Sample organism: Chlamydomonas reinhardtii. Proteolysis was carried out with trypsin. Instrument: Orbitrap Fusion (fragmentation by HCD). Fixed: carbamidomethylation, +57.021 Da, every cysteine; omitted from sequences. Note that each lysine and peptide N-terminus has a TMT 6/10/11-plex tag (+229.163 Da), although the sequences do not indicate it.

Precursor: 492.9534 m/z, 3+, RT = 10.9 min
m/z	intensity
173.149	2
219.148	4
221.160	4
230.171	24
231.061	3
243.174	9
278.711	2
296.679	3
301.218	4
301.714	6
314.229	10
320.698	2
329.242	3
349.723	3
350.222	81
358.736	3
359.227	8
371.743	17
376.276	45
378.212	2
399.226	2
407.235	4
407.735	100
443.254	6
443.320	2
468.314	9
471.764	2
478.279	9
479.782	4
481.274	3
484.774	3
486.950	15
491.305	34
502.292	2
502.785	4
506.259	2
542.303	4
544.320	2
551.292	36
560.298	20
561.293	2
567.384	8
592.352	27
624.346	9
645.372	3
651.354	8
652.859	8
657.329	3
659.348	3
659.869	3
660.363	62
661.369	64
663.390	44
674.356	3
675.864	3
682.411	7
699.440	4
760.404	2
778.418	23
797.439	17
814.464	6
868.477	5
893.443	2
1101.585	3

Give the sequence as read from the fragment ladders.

Precursor (3+) at m/z 492.9534: neutral mass 1475.838 Da.

Reading from the C-terminal end, the y series starts at water plus a proton (19.018):
y1 376.276: +357.258 = K(+229.16)
y2 491.305: +115.029 = D
y3 592.352: +101.047 = T
y4 663.390: +71.038 = A
y5 778.418: +115.028 = D
y6 893.443: +115.025 = D
Subtracting the last y ion from MH+: 583.40 = a gap of unknown composition

Series: b; read from: N-terminus; start: a proton (1.007):
b1 329.242: +328.235 = V with the terminal +229.16
b? 699.440: +370.198 = a gap of unknown composition
b? 814.464: +115.024 = D
b? 1101.585: +287.121 = a gap that could be T + W
Final b -> MH+ less water: 357.25 = K(+229.16)

Joining the ladders at b 329.242 and y 893.443: 255.17 = a gap that could be R + V

The steps fix V{255.17}DDATDK, where a mass stands for residues that they leave open.

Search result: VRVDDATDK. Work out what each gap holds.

255.17: RV, 255.170 by calculation
Total: 1475.835 Da calculated, 1475.838 Da from the precursor.

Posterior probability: 99%
Ion assignments: [(407.735, "b_5²⁺"), (350.222, "b_4²⁺"), (376.276, "y_1"), (663.390, "y_4"), (551.292, "b_8²⁺"), (491.305, "y_2"), (592.352, "y_3"), (230.171, "cleaved tag"), (778.418, "y_5"), (797.439, "b_5-NH3"), (486.950, "precursor-H2O³⁺"), (468.314, "b_2-NH3"), (243.174, "b_2²⁺"), (567.384, "b_3-NH3"), (682.411, "b_4-NH3"), (443.254, "b_6²⁺"), (814.464, "b_5"), (868.477, "b_6-NH3"), (699.440, "b_4"), (329.242, "b_1"), (1101.585, "b_8"), (231.061, "internal-DD"), (645.372, "y_4-H2O"), (484.774, "b_7-H2O²⁺"), (296.679, "y_3²⁺"), (399.226, "b_5-NH3²⁺"), (893.443, "y_6"), (760.404, "y_5-H2O")]